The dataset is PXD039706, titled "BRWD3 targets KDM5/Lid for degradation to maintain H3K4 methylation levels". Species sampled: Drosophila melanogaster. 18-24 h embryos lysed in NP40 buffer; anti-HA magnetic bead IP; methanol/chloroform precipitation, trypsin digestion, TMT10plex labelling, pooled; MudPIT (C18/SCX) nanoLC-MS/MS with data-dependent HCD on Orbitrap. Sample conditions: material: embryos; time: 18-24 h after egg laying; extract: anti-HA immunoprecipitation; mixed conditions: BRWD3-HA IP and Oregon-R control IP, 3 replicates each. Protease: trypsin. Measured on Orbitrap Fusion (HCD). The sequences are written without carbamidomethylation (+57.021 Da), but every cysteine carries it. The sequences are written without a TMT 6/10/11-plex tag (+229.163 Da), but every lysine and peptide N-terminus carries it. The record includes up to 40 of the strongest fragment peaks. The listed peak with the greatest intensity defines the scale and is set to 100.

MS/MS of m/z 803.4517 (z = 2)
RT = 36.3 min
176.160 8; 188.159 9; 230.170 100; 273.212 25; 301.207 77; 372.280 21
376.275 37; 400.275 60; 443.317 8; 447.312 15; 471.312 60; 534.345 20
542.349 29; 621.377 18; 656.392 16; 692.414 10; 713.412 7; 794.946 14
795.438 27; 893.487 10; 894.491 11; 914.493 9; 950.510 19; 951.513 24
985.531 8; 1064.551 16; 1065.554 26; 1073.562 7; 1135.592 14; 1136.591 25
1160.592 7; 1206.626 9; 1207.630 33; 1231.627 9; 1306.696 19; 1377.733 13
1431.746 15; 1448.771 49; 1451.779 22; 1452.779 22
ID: AVAANGGGSASSAK (very strong)
Elemental formula: C61[13C]8H118N18[15N]2O23; Precursor mass error: +0.0 ppm; Matched intensity: 65%; Bond coverage: 11 of 13; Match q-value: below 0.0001; Species: Drosophila melanogaster; Stretches of unproven order: G7-S9
Labelled peaks: 230.170: tag ion; 273.212: a1; 301.207: b1; 372.280: a2; 376.275: y1; 400.275: b2; 443.317: a3; 447.312: y2; 471.312: b3; 534.345: y3; 542.349: b4; 621.377: y4; 656.392: b5; 692.414: y5; 713.412: b6; 893.487: y8; 894.491: y8+i; 914.493: b9; 950.510: y9; 985.531: b10; 1064.551: y10; 1135.592: y11; 1206.626: y12